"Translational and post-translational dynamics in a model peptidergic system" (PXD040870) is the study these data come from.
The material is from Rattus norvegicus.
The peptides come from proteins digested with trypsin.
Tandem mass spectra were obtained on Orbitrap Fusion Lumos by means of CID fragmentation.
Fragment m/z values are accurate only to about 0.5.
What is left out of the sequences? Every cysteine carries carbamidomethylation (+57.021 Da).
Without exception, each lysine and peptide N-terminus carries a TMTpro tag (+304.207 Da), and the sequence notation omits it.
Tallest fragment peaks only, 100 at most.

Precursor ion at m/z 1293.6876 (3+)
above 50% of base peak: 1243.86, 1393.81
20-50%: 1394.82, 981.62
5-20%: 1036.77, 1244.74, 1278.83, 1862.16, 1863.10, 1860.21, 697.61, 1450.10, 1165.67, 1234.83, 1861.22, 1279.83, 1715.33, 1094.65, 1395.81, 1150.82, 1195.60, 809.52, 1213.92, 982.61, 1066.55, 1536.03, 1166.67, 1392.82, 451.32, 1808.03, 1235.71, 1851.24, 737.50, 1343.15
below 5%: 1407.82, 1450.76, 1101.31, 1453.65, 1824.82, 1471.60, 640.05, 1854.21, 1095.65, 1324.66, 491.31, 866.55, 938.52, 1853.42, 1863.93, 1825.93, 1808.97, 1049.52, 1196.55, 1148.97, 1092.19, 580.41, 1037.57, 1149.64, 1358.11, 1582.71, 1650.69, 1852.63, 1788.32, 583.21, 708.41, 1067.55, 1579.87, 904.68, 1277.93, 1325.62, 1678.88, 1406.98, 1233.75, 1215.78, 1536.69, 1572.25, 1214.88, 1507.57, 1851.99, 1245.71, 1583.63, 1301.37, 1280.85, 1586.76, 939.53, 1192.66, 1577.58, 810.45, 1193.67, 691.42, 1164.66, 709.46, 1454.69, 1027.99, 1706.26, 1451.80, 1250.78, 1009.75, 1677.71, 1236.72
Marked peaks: y1 (451.32), y2 (580.41), y3 (708.41), y4 (809.52), y5 (938.52), y6 (1066.55), y7 (1195.60), y8 (1324.66), y9 (1453.65), y10 (1582.71), y12++ (1036.77), y14++ (1150.82), y16++ (1243.86), y17++ (1301.37), y20++ (1450.10), b1 (737.50), b2 (866.55), b3 (981.62), b3++ (491.31), b4 (1094.65), b5 (1165.67), b6 (1278.83), b7 (1393.81), b7++ (697.61), b8 (1450.76), b9 (1579.87), b10 (1678.88), b11 (1808.03), b11++ (904.68), b22++ (1715.33), y6-NH3 (1049.52), y16-H2O++ (1234.83), y4 M+1 (810.45), y5 M+1 (939.53), b3 M+1 (982.61), y6 M+1 (1067.55), b4 M+1 (1095.65), b5 M+1 (1166.67), y7 M+1 (1196.55), b6 M+1 (1279.83), y8 M+1 (1325.62), b7 M+1 (1394.82), b8 M+1 (1451.80), y9 M+1 (1454.69), y10 M+1 (1583.63), b11 M+1 (1808.97)
Best match: KEDIAIN[+0.9840]GEVEGKEEEEQETQEK
Estimated probability: 0.99
Modified residues: deamidation on N7
Elemental formula: C141[13C]28H276N32[15N]8O61
Theoretical neutral mass: 3878.0427 Da
Cleavages seen: 21 of 22
Protein match: Neurofilament medium polypeptide (Nefm, P12839)
Residues: 727-749
Measured neutral mass: 3878.041 Da
Stretches of unproven order: G12-K13